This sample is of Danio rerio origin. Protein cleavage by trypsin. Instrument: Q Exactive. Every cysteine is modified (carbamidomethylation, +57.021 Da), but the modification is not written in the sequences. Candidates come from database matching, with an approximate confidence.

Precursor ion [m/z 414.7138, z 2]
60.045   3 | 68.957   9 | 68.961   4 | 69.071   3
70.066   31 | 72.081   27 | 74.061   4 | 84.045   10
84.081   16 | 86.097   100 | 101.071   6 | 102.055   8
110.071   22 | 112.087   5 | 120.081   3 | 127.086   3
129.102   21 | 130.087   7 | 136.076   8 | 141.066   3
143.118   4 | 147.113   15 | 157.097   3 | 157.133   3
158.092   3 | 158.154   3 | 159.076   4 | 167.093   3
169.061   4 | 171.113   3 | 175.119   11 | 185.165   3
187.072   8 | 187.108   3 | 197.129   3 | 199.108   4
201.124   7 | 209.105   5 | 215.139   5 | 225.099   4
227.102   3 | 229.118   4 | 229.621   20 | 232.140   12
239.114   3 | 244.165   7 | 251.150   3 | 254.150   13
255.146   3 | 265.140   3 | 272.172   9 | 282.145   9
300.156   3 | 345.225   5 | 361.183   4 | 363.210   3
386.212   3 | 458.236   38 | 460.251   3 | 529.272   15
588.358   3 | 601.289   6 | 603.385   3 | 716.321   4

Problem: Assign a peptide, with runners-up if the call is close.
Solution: EGIAPEGR (0.99)

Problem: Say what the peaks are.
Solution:
  175.119 y1
  232.140 y2
  361.183 y3
  458.236 y4
  229.621 y4^2
  529.272 y5
  265.140 y5^2
  187.072 b2
  300.156 b3
  158.092 y1-NH3
  169.061 b2-H2O
  282.145 b3-H2O
  102.055 a1
  159.076 a2
  143.118 internal-GI-CO
  171.113 internal-GI
  199.108 internal-PE-CO
  227.102 internal-PE
  70.066 immonium P
  84.045 immonium E-H2O
  86.097 immonium L/I
  112.087 immonium R-NH3

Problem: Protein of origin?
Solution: Ubiquitin-associated protein 2b isoform X1 (ubap2b, A0AC58G7Y7), residues 109 to 116.

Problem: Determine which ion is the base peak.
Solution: The peak at m/z 86.097 is immonium L/I: the immonium ion of leucine or isoleucine.

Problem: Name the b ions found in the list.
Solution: b2 and b3.

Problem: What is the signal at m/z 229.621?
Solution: The peak at m/z 229.621 is assigned to y4^2, which represents the last 4 residues (PEGR), charge 2+.